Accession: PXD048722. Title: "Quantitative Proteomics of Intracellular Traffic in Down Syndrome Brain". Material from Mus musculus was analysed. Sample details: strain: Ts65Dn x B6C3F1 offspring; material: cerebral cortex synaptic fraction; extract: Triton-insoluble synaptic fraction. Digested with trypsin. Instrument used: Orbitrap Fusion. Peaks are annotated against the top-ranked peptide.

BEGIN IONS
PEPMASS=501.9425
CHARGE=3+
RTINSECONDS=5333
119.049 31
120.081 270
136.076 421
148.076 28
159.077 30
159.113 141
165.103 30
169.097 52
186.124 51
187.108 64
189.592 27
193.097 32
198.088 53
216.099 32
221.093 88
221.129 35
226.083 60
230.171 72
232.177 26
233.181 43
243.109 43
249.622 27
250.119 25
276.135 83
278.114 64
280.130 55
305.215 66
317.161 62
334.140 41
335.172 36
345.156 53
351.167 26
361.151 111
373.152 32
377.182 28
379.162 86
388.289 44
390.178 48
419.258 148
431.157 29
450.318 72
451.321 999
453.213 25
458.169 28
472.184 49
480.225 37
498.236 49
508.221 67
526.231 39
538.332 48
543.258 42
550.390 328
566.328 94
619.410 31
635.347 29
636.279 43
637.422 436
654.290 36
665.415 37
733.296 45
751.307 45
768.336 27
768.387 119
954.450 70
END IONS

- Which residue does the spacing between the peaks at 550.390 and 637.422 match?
  Gap of 87.032 observed, consistent with residue mass 87.032 for serine (S).

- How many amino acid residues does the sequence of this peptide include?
  Residues: 11.

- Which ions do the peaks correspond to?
  451.32 [y1]; 637.42 [y3]; 136.08 [immonium Y]; 550.39 [y2]; 120.08 [immonium F]; 159.11 [int. VS-CO]; 361.15 [b4-H2O]; 221.09 [b2]; 379.16 [b4]; 276.14 [int. FQ]; 508.22 [b5-H2O]; 305.22 [tag ion]; 187.11 [int. VS]; 278.11 [b3]; 198.09 [int. GGT-H2O]; 169.10 [int. VS-H2O]; 498.24 [a5]; 390.18 [int. FQN]; 751.31 [b7-NH3]; 636.28 [b6-H2O]; 243.11 [int. QN]; 526.23 [b5]; 654.29 [b6]; 216.10 [int. GGT]; 193.10 [a2]; 619.41 [y3-H2O]; 159.08 [int. GT]; 377.18 [int. TFQ]; 768.34 [b7]; 351.17 [a4]; 250.12 [a3]

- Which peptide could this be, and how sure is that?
  YGGTFQNVSVK[TMTpro]
Certainty: 99%
Also possible: none found

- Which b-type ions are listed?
  b2, b3, b4, b5, b6 and b7.

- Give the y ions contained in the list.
  y1, y2 and y3.

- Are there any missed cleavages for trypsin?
  There are none.

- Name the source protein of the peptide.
  AP-2 complex subunit alpha-2 (Ap2a2, P17427), residues 807 to 817.